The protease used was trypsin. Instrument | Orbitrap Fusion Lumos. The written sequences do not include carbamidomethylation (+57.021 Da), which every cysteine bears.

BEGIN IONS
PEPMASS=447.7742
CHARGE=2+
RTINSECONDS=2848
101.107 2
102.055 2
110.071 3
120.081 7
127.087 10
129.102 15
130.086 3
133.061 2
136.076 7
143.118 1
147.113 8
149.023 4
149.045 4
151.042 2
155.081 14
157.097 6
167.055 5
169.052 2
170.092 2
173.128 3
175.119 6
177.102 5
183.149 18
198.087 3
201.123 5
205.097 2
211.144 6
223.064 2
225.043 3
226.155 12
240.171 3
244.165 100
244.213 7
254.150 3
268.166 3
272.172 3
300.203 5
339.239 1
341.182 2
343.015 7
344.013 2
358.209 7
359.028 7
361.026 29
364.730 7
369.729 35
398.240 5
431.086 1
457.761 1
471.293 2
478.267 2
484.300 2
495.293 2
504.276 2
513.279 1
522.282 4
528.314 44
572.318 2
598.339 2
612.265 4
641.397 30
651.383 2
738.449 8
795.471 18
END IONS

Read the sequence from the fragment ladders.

Precursor m/z 447.7742, charge 2+, neutral mass 893.534 Da.

Series: y; read from: C-terminus; start: water plus a proton (19.018):
y1 147.113: +128.095 = K
y2 244.165: +97.052 = P
y3 358.209: +114.044 = N
y4 471.293: +113.084 = L/I
y5 528.314: +57.021 = G
y6 641.397: +113.083 = L/I
y7 738.449: +97.052 = P
y8 795.471: +57.022 = G
Delta mass, final y ion to intact peptide (MH+): 99.07 = V

b series from the N-terminal end, starting value H+ (1.007):
b? 157.097: +156.090 = a gap, perhaps R, or G + V
b? 254.150: +97.053 = P
b? 651.383: +397.233 = an unresolved gap
From the final b ion to the full peptide (MH+, water subtracted): 225.15 = a gap, perhaps K + P

The assignment is VGPLGLNPK, and calculation gives its mass as 893.533 Da. The mass differences alone cannot distinguish L from I.

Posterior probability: 0.99
Labelled peaks: 101.107 -> imm K; 127.087 -> internal GP-CO; 129.102 -> a2; 130.086 -> y1-NH3; 147.113 -> y1; 155.081 -> internal GP; 157.097 -> b2; 183.149 -> internal PL-CO; 211.144 -> internal PL; 226.155 -> a3; 244.165 -> y2; 254.150 -> b3; 268.166 -> internal GPL; 341.182 -> y3-NH3; 358.209 -> y3; 369.729 -> y7++; 398.240 -> y8++; 471.293 -> y4; 495.293 -> internal PLGLN; 528.314 -> y5; 641.397 -> y6; 651.383 -> b7; 738.449 -> y7; 795.471 -> y8